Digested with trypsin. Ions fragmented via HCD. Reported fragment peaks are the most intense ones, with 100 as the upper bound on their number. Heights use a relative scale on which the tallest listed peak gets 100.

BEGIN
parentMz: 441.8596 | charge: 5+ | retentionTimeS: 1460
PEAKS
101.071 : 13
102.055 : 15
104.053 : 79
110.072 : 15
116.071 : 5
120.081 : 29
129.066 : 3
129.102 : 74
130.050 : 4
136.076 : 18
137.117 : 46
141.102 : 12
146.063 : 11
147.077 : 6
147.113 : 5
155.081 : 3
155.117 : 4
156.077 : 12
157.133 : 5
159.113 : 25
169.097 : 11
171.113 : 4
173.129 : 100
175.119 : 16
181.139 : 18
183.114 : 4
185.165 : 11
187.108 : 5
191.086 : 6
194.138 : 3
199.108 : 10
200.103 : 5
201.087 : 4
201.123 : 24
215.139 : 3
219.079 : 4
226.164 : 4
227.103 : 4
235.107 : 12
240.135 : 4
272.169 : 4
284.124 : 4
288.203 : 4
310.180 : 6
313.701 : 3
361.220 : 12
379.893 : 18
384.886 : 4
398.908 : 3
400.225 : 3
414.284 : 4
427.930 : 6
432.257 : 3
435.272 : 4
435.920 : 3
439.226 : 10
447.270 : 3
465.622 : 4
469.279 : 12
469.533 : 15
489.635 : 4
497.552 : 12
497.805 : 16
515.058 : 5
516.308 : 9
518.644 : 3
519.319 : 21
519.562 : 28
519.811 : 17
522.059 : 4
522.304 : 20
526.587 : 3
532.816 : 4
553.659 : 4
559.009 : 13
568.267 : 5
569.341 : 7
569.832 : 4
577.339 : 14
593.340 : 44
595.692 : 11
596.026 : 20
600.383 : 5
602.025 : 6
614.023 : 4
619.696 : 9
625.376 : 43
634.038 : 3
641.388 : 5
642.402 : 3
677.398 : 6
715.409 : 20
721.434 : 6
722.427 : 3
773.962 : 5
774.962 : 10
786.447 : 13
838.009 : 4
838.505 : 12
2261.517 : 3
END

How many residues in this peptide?
Residue count: 19.

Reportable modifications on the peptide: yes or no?
No modification to report.

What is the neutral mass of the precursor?
2204.262 Da, found by subtracting 1.00728 from the m/z and multiplying the difference by 5.

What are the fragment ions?
175.119 = y1; 288.203 = y2; 435.272 = y3; 522.304 = y4; 593.340 = y5; 721.434 = y6; 361.220 = y6(2+); 773.962 = y13(2+); 516.308 = y13(3+); 838.009 = y14(2+); 559.009 = y14(3+); 625.376 = y16(3+); 219.079 = b2; 191.086 = a2; 101.071 = immonium Q; 104.053 = immonium M; 120.081 = immonium F

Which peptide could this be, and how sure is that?
  MSLAQKKDRVAQKKASFLR (near certain)

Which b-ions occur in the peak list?
b2.

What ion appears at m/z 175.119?
m/z 175.119: y1, the last residue (R), charge 1+.

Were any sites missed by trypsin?
missed=5; after K6, K7, R9, K13 and K14.

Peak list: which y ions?
y1, y2, y3, y4, y5, y6, y13, y14 and y16.